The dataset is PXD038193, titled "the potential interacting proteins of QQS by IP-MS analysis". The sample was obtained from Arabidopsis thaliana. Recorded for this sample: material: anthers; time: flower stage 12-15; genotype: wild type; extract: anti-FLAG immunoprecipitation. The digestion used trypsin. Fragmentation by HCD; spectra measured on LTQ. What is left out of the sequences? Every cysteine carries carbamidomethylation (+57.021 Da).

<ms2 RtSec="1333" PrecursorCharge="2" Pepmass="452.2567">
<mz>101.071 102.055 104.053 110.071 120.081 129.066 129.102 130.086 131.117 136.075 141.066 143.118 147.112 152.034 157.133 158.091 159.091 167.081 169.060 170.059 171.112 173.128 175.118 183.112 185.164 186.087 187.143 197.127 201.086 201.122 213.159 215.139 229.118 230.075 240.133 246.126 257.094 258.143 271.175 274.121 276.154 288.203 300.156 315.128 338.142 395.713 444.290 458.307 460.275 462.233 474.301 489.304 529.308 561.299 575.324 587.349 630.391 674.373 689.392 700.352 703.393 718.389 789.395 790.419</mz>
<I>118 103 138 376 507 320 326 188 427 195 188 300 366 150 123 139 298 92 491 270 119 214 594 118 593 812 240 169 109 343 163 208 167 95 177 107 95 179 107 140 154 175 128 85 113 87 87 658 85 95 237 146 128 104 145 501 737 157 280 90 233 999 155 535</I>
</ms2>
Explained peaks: Imm-M = 104.053, y1-NH3 = 158.091, a2 = 173.128, y1 = 175.118, b2-H2O = 183.112, b2 = 201.122, b3-H2O = 240.133, b3 = 258.143, y2-NH3 = 271.175, y2 = 288.203, y8 2+ = 395.713, y4 = 444.290, y5 = 575.324, y7 = 703.393, y8 = 790.419
Peptide: LSGAMGVIR (medium) / LCGVSVIR (very low)
Different peptides fit this precursor.